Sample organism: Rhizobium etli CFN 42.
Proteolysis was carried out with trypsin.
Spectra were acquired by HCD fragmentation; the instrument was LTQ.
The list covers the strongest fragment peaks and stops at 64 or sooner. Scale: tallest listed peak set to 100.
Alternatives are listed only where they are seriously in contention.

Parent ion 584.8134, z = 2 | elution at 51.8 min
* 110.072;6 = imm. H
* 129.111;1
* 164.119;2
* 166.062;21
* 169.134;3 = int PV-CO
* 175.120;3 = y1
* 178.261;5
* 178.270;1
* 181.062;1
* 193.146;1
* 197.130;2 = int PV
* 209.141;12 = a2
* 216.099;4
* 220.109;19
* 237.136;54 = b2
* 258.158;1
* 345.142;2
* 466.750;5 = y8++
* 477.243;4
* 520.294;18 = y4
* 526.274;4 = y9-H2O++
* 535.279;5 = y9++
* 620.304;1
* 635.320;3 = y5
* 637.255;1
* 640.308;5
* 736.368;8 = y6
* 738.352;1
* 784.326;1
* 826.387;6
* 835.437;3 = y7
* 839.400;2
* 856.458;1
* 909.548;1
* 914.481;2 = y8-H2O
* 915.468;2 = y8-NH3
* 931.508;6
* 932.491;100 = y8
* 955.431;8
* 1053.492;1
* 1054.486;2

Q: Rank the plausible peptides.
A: VHPVTN(deam)TIMR
Assignment confidence: 0.99